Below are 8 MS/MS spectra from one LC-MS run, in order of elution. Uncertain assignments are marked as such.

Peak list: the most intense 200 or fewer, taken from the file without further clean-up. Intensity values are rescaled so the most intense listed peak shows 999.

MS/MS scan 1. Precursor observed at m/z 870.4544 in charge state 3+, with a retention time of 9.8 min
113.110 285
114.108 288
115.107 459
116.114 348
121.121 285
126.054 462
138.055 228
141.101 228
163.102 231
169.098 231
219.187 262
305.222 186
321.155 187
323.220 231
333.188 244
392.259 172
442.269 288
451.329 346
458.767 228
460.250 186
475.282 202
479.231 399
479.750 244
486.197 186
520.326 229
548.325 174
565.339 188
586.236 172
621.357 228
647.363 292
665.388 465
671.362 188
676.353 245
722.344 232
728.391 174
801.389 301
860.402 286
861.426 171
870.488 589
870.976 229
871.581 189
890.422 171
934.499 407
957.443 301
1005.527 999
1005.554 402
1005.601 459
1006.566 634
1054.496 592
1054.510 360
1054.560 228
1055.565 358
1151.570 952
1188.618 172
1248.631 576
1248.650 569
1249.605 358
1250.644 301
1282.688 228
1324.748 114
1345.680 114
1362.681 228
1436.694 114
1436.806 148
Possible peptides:
1. [iTRAQ8plex]-SATTPTAAPATSPPPPPSEVDASR - high, 90%
Modifications: an iTRAQ 8-plex tag on the N-terminus
Elemental formula: C105[13C]7H181N30[15N]O40
Calculated mass: 2608.3287 Da
Explained intensity: 33%
Backbone bonds with an ion: 10 of 23
Matched peaks:
ion	m/z
y3	333.19
y8	860.40
y9	957.44
y9^2	479.23
y10	1054.51
y11	1151.57
y12	1248.63
y14	1436.69
b4	665.39
b7	934.50
b8	1005.55
b4-18	647.36
reporter ion	113.11
reporter ion	114.11
reporter ion	115.11
reporter ion	116.11
reporter ion	121.12

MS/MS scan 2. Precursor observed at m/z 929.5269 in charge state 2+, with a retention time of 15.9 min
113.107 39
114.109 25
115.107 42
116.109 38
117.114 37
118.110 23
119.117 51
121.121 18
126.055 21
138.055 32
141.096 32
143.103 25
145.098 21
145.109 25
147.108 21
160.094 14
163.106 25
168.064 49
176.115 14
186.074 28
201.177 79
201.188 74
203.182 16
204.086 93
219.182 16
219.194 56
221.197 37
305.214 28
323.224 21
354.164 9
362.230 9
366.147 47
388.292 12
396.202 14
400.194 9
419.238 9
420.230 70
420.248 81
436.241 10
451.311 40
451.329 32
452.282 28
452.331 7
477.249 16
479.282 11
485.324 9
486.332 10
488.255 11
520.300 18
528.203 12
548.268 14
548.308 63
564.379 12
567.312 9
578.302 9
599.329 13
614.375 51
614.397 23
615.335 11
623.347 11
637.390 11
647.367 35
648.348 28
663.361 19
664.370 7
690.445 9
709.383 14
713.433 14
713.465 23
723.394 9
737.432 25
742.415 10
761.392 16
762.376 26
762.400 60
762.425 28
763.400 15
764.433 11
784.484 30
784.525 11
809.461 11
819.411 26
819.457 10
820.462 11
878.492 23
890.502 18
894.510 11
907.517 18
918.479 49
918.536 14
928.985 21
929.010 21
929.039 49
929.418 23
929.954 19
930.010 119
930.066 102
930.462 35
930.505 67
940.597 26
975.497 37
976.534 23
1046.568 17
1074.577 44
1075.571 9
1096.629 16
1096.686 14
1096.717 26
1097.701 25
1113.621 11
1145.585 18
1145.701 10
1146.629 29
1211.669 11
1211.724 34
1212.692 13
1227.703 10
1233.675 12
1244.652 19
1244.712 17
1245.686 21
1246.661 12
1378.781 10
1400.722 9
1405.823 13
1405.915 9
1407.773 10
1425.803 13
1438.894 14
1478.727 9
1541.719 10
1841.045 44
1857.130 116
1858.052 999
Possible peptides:
1. [iTRAQ8plex]-DQVN[Deamidated]GVGVAVYK[iTRAQ8plex] - moderate, 80%
Matched peaks:
ion	m/z
y1	451.31
y2	614.38
y3	713.43
y4	784.48
y8	1096.69
y9	1211.67
b1	420.23
b2	548.31
b3	647.37
b4	762.40
b5	819.41
b6	918.48
b7	975.50
b8	1074.58
b9	1145.59
b10	1244.65
a2	520.30
a8	1046.57
precursor	1858.05
intact tag	305.21
reporter ion	113.11
reporter ion	114.11
reporter ion	115.11
reporter ion	116.11
reporter ion	117.11
reporter ion	118.11
reporter ion	119.12
reporter ion	121.12
b4 M+1	763.40
b8 M+1	1075.57

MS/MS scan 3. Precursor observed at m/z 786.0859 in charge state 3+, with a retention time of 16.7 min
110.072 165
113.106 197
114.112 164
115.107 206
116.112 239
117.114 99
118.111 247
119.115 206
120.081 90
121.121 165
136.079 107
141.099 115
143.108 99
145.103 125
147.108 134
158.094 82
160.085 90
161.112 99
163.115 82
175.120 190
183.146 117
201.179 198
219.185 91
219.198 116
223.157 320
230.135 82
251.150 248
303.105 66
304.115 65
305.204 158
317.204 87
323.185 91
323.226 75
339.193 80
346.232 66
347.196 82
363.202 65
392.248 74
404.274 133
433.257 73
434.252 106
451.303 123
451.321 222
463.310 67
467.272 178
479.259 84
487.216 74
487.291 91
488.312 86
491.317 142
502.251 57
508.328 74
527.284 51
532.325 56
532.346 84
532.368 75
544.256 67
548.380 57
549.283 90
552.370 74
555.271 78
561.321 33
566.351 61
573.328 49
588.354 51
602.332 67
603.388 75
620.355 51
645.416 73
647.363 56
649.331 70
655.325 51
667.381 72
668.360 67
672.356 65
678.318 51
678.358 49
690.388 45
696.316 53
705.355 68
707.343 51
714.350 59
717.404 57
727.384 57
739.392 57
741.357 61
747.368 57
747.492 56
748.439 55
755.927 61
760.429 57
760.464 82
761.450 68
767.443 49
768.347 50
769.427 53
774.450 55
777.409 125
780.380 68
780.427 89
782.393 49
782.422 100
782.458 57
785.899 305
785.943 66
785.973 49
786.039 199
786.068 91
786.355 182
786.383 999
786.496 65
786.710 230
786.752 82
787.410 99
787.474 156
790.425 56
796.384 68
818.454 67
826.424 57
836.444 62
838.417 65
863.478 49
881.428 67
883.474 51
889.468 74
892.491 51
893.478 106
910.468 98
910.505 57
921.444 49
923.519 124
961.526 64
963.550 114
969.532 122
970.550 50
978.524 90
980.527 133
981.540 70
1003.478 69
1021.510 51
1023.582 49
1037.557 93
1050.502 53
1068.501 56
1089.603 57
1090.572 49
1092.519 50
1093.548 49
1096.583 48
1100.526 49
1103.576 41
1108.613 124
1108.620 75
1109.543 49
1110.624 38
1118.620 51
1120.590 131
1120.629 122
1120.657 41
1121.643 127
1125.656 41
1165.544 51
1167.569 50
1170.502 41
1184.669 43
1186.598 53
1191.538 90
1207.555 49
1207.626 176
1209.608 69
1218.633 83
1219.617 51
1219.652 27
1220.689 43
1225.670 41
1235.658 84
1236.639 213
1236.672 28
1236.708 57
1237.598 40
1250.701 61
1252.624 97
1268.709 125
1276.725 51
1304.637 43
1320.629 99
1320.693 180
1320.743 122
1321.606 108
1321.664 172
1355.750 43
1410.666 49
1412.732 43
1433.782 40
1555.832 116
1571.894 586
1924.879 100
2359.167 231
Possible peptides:
1. [iTRAQ8plex]-VQIDYNAQPIQN[Deamidated]DTK[iTRAQ8plex] - high, 95%
Modifications: an iTRAQ 8-plex tag on the N-terminus, deamidation on N12 and an iTRAQ 8-plex tag on K15
Elemental formula: C89[13C]14H166N26[15N]2O34
Calculated mass: 2355.2532 Da
Explained intensity: 19%
Backbone bonds with an ion: 14 of 14
Matched peaks:
ion	m/z
y1	451.32
y2	552.37
y3	667.38
y4	782.42
y5	910.47
y6	1023.58
y7	1120.63
y10	1433.78
b1	404.27
b2	532.35
b3	645.42
b4	760.46
b5	923.52
b6	1037.56
b7	1108.61
b8	1236.64
y7-17	1103.58
b7-18	1090.57
b8-18	1218.63
b8-17	1219.62
precursor-17^3	780.43
reporter ion	113.11
reporter ion	114.11
reporter ion	115.11
reporter ion	116.11
reporter ion	117.11
reporter ion	118.11
reporter ion	119.12
reporter ion	121.12

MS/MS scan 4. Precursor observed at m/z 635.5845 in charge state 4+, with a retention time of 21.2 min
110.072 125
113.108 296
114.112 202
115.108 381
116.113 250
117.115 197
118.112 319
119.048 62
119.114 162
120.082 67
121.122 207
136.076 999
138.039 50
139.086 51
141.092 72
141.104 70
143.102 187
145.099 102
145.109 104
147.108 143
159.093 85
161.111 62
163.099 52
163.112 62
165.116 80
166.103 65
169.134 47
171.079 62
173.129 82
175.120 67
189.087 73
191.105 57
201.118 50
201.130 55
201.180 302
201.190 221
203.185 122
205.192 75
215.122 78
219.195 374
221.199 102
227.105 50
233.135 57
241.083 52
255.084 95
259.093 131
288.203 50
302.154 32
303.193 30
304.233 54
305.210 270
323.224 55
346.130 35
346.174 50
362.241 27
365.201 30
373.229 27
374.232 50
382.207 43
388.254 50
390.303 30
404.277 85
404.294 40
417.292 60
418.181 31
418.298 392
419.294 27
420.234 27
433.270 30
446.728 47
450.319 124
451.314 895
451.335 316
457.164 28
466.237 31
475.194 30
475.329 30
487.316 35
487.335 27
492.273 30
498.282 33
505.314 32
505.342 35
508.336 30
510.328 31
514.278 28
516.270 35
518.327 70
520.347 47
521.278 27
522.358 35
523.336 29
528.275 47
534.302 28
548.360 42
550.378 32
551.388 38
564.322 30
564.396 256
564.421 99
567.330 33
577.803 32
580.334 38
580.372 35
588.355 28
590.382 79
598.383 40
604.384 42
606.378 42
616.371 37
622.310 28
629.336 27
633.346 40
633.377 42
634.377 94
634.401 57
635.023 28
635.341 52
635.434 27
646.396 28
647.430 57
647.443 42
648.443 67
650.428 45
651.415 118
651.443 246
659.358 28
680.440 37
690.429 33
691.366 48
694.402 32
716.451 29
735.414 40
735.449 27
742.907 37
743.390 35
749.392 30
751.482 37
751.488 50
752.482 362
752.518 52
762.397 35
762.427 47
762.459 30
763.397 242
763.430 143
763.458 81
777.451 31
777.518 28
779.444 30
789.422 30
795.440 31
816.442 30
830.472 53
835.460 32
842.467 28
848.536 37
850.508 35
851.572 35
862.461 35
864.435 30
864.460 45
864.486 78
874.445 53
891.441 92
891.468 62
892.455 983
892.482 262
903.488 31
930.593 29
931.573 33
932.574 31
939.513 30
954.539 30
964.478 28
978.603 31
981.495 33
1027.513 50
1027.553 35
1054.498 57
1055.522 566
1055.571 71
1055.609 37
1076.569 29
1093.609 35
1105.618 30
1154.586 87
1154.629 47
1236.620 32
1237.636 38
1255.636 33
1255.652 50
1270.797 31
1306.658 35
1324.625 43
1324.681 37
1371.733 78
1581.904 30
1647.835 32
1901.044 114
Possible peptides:
1. [iTRAQ8plex]-VNN[Deamidated]TTGYIDYDRLEEK[iTRAQ8plex] - low, 60%
2. [iTRAQ8plex]-VN[Deamidated]NTTGYIDYDRLEEK[iTRAQ8plex] - very low, 10%
The site of the modification is ambiguous.
Matched peaks (first sequence):
ion	m/z
y1	451.31
y6	1093.61
y10	1647.84
b1	404.28
b3	633.35
b6	892.46
b7	1055.52
b6-18	874.45
a6	864.46
int RLEE	528.28
imm. Y	136.08
intact tag	305.21
reporter ion	113.11
reporter ion	114.11
reporter ion	115.11
reporter ion	116.11
reporter ion	117.12
reporter ion	118.11
reporter ion	119.11
reporter ion	121.12

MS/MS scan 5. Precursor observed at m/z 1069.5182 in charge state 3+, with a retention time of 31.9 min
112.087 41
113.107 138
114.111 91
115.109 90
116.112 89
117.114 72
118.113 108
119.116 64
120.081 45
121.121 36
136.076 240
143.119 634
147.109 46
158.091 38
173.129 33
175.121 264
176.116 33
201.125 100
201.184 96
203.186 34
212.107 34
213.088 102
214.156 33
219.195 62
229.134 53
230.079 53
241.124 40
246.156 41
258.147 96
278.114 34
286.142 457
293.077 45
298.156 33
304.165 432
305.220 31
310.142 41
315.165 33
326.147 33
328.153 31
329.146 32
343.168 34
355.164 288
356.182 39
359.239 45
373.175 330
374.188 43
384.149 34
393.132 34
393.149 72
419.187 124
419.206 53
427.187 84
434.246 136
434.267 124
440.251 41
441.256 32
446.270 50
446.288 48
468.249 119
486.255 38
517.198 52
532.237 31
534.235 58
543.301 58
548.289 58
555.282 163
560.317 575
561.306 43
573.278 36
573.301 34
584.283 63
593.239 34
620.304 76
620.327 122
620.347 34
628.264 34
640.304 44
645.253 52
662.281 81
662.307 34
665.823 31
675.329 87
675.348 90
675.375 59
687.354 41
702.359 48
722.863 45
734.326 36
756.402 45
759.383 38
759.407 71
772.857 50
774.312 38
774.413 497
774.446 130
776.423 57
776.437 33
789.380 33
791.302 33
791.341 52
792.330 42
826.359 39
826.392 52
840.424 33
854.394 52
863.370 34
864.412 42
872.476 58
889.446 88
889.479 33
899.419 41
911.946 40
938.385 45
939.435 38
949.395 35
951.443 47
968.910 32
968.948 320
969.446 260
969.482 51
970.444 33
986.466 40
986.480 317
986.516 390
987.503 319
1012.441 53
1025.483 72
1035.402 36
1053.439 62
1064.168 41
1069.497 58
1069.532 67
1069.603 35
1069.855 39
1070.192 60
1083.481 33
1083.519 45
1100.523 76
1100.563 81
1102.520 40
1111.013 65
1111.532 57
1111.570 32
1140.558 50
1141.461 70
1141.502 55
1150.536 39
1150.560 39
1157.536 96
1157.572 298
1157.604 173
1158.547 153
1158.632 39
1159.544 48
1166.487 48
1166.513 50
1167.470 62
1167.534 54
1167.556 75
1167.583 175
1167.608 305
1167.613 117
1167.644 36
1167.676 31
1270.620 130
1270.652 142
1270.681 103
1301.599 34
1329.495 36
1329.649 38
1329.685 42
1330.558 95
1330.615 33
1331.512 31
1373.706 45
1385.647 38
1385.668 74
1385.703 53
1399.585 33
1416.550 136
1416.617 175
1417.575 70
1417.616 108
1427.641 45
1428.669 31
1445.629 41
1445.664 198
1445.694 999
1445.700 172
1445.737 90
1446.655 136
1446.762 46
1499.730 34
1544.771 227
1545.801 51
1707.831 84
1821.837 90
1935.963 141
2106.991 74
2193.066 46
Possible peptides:
1. [iTRAQ8plex]-EADRIYDYDVYNDLGNPDVDNSLAR - very high, 99%
Modifications: an iTRAQ 8-plex tag on the N-terminus
Elemental formula: C131[13C]7H208N37[15N]O50
Calculated mass: 3205.5107 Da
Explained intensity: 40%
Backbone bonds with an ion: 20 of 24
Matched peaks:
ion	m/z
y1	175.12
y2	246.16
y3	359.24
y4	446.27
y5	560.32
y6	675.35
y7	774.41
y8	889.45
y9	986.48
y10	1100.52
y11	1157.57
y12	1270.65
y13	1385.67
y14	1499.73
b3	620.33
b4	776.42
b7	1167.58
b8^2	665.82
b9	1445.69
b10	1544.77
b11	1707.83
b12	1821.84
b13^2	968.95
b14^2	1025.48
b15	2106.99
b16^2	1111.01
y1-17	158.09
y2-17	229.13
y5-17	543.30
y7-18	756.40
y9-17	969.48
y10-17	1083.52
b4-17	759.41
b5-17	872.48
b7-17	1150.56
b9-17	1428.67
b16-17^2	1102.52
b17-18^2	1150.54
int DLG	286.14
int NSL	315.17
int VDN	329.15
int PDVD	427.19
int PDVDNS	628.26
imm. R-17	112.09
imm. Y	136.08
reporter ion	113.11
reporter ion	114.11
reporter ion	115.11
reporter ion	116.11
reporter ion	117.11
reporter ion	118.11
reporter ion	119.12
reporter ion	121.12
b13^2 M+1	969.45

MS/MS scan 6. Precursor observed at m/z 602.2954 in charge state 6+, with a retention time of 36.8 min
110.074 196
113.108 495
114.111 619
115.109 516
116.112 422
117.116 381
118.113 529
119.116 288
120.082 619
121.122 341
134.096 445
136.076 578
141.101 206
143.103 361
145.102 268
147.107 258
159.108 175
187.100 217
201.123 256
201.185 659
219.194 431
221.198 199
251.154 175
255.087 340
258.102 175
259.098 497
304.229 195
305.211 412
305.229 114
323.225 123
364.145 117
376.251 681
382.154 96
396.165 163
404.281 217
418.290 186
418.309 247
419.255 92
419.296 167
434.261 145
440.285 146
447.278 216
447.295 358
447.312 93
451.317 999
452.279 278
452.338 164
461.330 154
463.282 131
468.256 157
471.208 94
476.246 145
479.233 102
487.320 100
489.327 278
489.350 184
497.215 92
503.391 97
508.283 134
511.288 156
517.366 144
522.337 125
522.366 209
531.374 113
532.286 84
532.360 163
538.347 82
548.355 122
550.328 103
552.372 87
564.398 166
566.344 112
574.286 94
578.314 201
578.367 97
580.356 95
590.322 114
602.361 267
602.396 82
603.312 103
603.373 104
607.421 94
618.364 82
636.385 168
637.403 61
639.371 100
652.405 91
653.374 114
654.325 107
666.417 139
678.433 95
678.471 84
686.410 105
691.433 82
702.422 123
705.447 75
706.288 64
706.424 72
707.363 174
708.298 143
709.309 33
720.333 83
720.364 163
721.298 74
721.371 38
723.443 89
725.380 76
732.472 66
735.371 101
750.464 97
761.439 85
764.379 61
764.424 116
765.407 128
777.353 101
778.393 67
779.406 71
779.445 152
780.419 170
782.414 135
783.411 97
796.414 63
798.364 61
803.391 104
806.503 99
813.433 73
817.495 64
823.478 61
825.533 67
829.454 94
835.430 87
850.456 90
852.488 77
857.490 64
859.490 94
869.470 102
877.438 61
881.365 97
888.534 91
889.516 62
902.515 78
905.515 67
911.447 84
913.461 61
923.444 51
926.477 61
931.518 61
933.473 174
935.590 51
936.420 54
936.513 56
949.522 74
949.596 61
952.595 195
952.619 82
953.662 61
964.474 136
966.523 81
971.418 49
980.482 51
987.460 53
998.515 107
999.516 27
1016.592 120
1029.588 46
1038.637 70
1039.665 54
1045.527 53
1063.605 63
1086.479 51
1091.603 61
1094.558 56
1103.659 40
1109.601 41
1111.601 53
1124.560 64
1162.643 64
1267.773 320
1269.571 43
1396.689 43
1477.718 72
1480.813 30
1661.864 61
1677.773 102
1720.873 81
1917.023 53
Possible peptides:
1. [iTRAQ8plex]-AAMEGAEVGDDVLEHDPTAFHLESEMAK[iTRAQ8plex] selected as M+1 - high, 85%
Modifications: an iTRAQ 8-plex tag on the N-terminus and an iTRAQ 8-plex tag on K28
Elemental formula: C141[13C]14H243N39[15N]2O53S2
Calculated mass: 3606.7432 Da
Explained intensity: 25%
Backbone bonds with an ion: 9 of 27
Matched peaks:
ion	m/z
y1	451.32
y5	869.47
y6	998.52
y7	1111.60
y16^3	720.36
b1	376.25
b4	707.36
b6	835.43
b7	964.47
y4-18	764.42
y4-17	765.41
b8-18	1045.53
a3	550.33
intact tag	305.21
reporter ion	113.11
reporter ion	114.11
reporter ion	115.11
reporter ion	116.11
reporter ion	117.12
reporter ion	118.11
reporter ion	119.12
reporter ion	121.12
y6 M+1	999.52

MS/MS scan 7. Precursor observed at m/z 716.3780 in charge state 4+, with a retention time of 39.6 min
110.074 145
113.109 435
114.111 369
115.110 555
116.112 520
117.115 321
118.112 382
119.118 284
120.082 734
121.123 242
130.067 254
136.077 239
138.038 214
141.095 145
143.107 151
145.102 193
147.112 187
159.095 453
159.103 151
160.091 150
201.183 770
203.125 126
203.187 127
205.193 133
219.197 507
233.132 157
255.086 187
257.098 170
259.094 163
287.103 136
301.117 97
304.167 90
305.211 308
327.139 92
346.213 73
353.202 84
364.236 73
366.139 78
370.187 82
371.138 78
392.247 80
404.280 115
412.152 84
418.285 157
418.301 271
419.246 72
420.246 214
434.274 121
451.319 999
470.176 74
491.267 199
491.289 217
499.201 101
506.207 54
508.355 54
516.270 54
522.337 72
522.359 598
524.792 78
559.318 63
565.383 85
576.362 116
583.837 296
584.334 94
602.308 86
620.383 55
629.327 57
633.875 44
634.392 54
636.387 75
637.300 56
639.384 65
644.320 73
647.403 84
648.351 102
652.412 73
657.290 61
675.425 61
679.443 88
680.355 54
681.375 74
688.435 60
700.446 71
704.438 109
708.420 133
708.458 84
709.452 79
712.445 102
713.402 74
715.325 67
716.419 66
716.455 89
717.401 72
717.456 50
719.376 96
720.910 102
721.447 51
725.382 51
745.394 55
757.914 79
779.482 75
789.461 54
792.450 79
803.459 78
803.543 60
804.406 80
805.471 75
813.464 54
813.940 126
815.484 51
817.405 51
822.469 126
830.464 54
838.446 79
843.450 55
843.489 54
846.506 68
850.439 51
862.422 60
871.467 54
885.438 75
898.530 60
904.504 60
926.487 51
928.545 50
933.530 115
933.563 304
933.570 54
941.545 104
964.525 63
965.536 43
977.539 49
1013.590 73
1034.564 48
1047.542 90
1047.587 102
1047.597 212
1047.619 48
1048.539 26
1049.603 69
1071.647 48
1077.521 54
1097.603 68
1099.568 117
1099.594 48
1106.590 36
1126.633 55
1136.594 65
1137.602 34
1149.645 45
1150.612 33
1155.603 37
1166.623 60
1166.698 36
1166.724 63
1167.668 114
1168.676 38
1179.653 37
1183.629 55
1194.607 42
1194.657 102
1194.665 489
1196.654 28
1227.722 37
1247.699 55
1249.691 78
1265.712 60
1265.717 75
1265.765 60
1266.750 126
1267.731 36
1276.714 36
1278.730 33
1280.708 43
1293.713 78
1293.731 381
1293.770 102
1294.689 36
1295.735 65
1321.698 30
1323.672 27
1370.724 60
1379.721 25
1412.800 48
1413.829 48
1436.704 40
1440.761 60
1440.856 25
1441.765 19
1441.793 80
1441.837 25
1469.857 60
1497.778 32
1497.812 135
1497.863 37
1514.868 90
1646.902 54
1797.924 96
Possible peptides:
1. [iTRAQ8plex]-IFRPDNFVFGQN[Deamidated]GAGN[Deamidated]NWAK[iTRAQ8plex] - low, 45%
2. [iTRAQ8plex]-IFRPDNFVFGQ[Deamidated]N[Deamidated]GAGNNWAK[iTRAQ8plex] - very low, 20%
3. [iTRAQ8plex]-IFRPDNFVFGQ[Deamidated]NGAGN[Deamidated]NWAK[iTRAQ8plex] - very low, 15%
4. [iTRAQ8plex]-IFRPDNFVFGQ[Deamidated]NGAGNNWAK[iTRAQ8plex] selected as M+1 - very low, 10%
Matched peaks (first sequence):
ion	m/z
y1	451.32
y2	522.36
y3	708.42
y4	822.47
b1	418.30
b5	933.53
b6	1047.59
b7	1194.66
b8	1293.73
b9^2	720.91
b10	1497.81
b13	1797.92
y3-17^2	346.21
b3-17	704.44
b8-17	1276.71
b14-17^2	926.49
int GQN[Deamidated]	301.12
int VFG	304.17
imm. W	159.10
intact tag	305.21
reporter ion	113.11
reporter ion	114.11
reporter ion	115.11
reporter ion	116.11
reporter ion	117.12
reporter ion	118.11
reporter ion	119.12
reporter ion	121.12

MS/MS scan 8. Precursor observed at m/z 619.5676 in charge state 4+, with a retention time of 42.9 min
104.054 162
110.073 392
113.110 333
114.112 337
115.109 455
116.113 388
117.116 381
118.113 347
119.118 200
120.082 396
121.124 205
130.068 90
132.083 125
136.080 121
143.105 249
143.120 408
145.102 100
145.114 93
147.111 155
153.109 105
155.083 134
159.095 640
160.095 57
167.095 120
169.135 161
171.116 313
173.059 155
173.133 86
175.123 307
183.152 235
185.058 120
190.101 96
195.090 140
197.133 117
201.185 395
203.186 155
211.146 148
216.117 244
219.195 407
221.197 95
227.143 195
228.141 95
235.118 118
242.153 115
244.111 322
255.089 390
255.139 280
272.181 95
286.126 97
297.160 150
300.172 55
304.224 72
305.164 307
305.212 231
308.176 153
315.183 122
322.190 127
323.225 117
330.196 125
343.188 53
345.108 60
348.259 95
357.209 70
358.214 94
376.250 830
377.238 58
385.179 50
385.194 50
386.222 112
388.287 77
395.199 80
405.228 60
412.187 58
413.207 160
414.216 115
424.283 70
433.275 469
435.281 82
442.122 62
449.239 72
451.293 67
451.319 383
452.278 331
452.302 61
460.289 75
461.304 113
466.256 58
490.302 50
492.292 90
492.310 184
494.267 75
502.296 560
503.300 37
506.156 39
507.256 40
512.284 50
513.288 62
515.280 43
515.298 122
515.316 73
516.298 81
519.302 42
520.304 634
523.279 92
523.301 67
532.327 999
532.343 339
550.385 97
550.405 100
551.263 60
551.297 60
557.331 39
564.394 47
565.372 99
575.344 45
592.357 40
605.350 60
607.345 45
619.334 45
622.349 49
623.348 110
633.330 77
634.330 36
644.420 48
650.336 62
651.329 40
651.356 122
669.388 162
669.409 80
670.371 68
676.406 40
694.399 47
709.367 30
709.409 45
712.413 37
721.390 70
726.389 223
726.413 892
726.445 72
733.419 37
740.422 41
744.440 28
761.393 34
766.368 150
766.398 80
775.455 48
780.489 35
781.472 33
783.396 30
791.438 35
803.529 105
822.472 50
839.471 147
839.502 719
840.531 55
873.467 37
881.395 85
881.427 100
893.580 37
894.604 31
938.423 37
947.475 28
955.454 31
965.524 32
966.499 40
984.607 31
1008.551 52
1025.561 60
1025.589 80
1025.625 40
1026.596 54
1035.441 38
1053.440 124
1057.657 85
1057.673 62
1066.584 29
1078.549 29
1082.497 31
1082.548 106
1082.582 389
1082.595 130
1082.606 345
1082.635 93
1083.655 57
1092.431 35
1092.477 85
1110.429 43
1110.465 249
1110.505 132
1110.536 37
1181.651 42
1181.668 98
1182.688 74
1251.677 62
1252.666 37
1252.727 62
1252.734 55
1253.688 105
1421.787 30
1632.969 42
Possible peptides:
1. [iTRAQ8plex]-AGSMDN[Deamidated]GDGIAVGWLGHPIFR - high, 95%
Modifications: an iTRAQ 8-plex tag on the N-terminus and deamidation on N6
Elemental formula: C103[13C]7H167N30[15N]O32S
Calculated mass: 2474.2319 Da
Explained intensity: 52%
Backbone bonds with an ion: 20 of 20
Matched peaks:
ion	m/z
y1	175.12
y2	322.19
y3	435.28
y4	532.33
y5	669.39
y6	726.41
y7	839.50
y8	1025.56
y8^2	513.29
y9	1082.60
y10	1181.67
y11	1252.73
b1	376.25
b2	433.28
b3	520.30
b4	651.36
b5	766.37
b6	881.40
b7	938.42
b8	1053.44
b9	1110.47
y2-17	305.16
y4-17	515.30
y7-17	822.47
y8-17	1008.55
b3-18	502.30
b4-18	633.33
b8-18	1035.44
b9-18	1092.48
a1	348.26
a3	492.31
a4	623.35
int GI-28	143.12
int GH-28	167.10
int GI	171.12
int N[Deamidated]G	173.06
int PI-28	183.15
int GH	195.09
int PI	211.15
int HP	235.12
int GIA	242.15
int GW	244.11
int WL	300.17
int N[Deamidated]GDG	345.11
int PIF	358.21
int LGHP	405.23
int AVGW	414.22
imm. M	104.05
imm. H	110.07
imm. W	159.10
intact tag	305.21
reporter ion	113.11
reporter ion	114.11
reporter ion	115.11
reporter ion	116.11
reporter ion	117.12
reporter ion	118.11
reporter ion	119.12
b3-18 M+1	503.30
y4-17 M+1	516.30
b4-18 M+1	634.33

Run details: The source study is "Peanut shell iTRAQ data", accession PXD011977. The origin of the sample is Arachis hypogaea. Sample conditions: run type: fraction series; material: shell; extract: high-pH reversed-phase peptide fraction; itraq channels: mixed treatment conditions. Digestion protease: trypsin. Spectra from TripleTOF 5600.